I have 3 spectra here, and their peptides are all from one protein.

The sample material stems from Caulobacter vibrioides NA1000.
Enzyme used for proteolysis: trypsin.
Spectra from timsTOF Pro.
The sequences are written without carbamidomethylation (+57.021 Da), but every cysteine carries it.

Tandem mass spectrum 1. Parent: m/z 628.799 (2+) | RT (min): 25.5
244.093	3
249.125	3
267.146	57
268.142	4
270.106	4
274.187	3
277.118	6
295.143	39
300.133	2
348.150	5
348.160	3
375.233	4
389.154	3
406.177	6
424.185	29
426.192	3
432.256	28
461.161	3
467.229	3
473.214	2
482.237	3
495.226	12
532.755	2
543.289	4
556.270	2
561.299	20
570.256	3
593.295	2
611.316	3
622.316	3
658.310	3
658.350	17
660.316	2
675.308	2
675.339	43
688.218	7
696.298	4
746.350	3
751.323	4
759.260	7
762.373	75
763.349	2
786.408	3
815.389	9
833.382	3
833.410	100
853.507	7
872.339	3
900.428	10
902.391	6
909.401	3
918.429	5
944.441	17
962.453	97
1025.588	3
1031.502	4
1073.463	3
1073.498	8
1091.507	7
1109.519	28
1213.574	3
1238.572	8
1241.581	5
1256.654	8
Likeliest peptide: FFEASNEGTVR [99%]
Fragment annotation: y2 = 274.187 | y3 = 375.233 | y4 = 432.256 | y5 = 561.299 | y6 = 675.339 | y7 = 762.373 | y8 = 833.410 | y9 = 962.453 | y10 = 1109.519 | b2 = 295.143 | b3 = 424.185 | b4 = 495.226 | b6 = 696.298 | y5-H2O = 543.289 | y6-NH3 = 658.310 | y9-H2O = 944.441 | y9-NH3++ = 473.214 | y10-H2O = 1091.507 | b3-H2O = 406.177 | a2 = 267.146 | a4 = 467.229 | internal NE = 244.093 | internal FE-CO = 249.125 | internal FE = 277.118

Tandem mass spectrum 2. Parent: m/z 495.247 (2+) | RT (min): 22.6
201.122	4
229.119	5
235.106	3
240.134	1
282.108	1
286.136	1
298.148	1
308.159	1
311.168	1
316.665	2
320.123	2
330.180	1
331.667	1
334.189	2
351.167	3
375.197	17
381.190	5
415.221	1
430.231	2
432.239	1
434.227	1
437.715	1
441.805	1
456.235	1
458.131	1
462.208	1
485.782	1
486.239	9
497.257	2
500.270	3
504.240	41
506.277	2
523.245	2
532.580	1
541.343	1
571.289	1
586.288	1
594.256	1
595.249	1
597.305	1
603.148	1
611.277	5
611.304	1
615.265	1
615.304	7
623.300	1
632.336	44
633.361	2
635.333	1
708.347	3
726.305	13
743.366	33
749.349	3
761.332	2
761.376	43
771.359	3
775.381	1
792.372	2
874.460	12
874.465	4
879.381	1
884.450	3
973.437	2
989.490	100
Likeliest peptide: DLEKEAER [99%]
Fragment annotation: y3 = 375.197 | y4 = 504.240 | y5 = 632.336 | y6 = 761.376 | y6++ = 381.190 | y7 = 874.465 | b2 = 229.119 | b5 = 615.304 | b5++ = 308.159 | y6-H2O = 743.366 | a2 = 201.122 | p-H2O++ = 486.239 | p = 989.490 | internal LEKE = 500.270

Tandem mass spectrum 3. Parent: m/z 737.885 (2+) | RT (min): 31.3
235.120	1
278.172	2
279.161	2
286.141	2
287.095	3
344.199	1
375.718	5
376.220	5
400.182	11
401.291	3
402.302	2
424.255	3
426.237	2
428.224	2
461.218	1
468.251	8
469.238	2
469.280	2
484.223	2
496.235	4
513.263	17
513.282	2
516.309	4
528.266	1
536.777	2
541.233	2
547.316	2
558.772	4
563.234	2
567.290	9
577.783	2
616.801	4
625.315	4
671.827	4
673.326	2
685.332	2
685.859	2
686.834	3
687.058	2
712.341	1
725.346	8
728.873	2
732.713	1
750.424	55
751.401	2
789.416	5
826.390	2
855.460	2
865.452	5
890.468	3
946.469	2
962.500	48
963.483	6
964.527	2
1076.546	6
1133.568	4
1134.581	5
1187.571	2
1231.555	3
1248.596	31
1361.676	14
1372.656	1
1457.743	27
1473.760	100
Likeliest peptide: IIDGNPDPHDILR [99%]
Fragment annotation: y3 = 401.291 | y4 = 516.309 | y6 = 750.424 | y6++ = 375.718 | y7 = 865.452 | y8 = 962.500 | y9 = 1076.546 | y10 = 1133.568 | y10++ = 567.290 | y11 = 1248.596 | y12 = 1361.676 | b5 = 513.263 | b7 = 725.346 | b11 = 1187.571 | y10-NH3++ = 558.772 | y11-NH3 = 1231.555 | b5-NH3 = 496.235 | p-H2O++ = 728.873 | internal PH = 235.120 | internal IDG = 286.141 | internal IDGN = 400.182 | y10 isotope = 1134.581

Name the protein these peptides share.
DNA-directed RNA polymerase subunit beta' (rpoC, Q9AAU1).

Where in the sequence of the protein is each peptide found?
DLEKEAER (195-202), FFEASNEGTVR (944-954), IIDGNPDPHDILR (1206-1218).

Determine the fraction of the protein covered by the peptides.
32 of 1396 residues covered (2%).